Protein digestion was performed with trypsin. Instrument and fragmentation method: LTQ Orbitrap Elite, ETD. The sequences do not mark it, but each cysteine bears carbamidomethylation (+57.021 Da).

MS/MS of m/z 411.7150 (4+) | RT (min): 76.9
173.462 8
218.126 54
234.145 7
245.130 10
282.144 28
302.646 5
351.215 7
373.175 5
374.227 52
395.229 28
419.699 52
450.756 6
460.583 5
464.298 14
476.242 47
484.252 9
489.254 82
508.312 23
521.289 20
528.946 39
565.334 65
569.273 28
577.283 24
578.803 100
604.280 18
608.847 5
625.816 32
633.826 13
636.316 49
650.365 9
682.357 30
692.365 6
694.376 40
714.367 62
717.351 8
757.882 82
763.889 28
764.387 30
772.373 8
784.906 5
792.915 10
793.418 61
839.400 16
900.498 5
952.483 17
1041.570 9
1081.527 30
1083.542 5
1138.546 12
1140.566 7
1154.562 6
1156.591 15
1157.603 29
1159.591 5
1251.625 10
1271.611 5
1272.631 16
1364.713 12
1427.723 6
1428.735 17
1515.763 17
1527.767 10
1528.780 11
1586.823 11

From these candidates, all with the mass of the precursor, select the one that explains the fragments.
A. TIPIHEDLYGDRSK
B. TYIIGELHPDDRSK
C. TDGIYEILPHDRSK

Answer: B
Counting the matched c and z ions gives 12 for A, 25 for B and 12 for C.

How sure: 0.99
Peak labels: y2 = 234.145 | y6 = 717.351 | z2 = 218.126 | z3 = 374.227 | z4 = 489.254 | z4++ = 245.130 | z5 = 604.280 | z5++ = 302.646 | z7++ = 419.699 | z8++ = 476.242 | z10++ = 569.273 | z11++ = 625.816 | z12++ = 682.357 | z13++ = 763.889 | c2 = 282.144 | c3 = 395.229 | c4 = 508.312 | c5 = 565.334 | c6 = 694.376 | c9 = 1041.570 | c9++ = 521.289 | c10 = 1156.591 | c10++ = 578.803 | c11++ = 636.316 | c12 = 1427.723 | c12++ = 714.367 | c13++ = 757.882 | z7+H = 839.400 | z8+H = 952.483 | z9+H = 1081.527 | z10+H = 1138.546 | z11+H = 1251.625 | z12+H = 1364.713 | z13++ isotope = 764.387